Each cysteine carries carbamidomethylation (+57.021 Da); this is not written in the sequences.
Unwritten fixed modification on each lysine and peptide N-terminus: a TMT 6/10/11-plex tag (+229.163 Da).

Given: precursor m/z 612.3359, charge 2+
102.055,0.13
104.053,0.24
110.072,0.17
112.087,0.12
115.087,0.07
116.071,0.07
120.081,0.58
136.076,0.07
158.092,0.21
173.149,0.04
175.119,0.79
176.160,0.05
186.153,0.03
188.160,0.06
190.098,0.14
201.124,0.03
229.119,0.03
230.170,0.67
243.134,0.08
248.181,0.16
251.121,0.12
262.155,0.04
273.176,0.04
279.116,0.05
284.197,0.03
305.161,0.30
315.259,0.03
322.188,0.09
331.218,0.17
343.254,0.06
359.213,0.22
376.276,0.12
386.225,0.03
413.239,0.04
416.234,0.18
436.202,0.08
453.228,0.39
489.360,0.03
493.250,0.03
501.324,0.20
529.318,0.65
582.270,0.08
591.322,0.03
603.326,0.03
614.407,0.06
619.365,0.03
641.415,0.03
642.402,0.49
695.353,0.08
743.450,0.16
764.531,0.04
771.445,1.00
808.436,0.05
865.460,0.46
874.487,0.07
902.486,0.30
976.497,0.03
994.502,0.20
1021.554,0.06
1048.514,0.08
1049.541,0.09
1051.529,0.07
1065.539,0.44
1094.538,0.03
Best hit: EGLIEMFR
Match probability: 99%
Elemental formula: C52[13C]4H91N12[15N]O15S
Calculated monoisotopic mass: 1222.6583 Da
Cleavages seen: 7 of 7
Protein match: DNA-directed RNA polymerase subunit beta (rpoB, Q932F8)
Protein positions: 43-50
Protein's organism: Staphylococcus aureus
Precursor neutral mass: 1222.657 Da
Order taken from the database: none
Marked peaks: immonium E (102.055); immonium M (104.053); immonium R-NH3 (112.087); immonium F (120.081); y1-NH3 (158.092); y1 (175.119); intact tag (230.170); int IE (243.134); int MF-CO (251.121); int MF (279.116); int GLI (284.197); y2-NH3 (305.161); y2 (322.188); a1 (331.218); b1 (359.213); int GLIE (413.239); b2 (416.234); y3-NH3 (436.202); y3 (453.228); a3 (501.324); b3 (529.318); y4 (582.270); precursor-H2O++ (603.326); a4 (614.407); b4 (642.402); y5 (695.353); a5 (743.450); b5 (771.445); y6 (808.436); y7 (865.460); a6 (874.487); b6 (902.486)

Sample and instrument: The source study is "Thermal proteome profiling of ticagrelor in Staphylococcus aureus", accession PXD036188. The sample is from Staphylococcus aureus. Sample details: tmt mix: ticagrelor doses and temperatures (2D thermal proteome profiling). Digestion protease: trypsin. Which instrument? Q Exactive.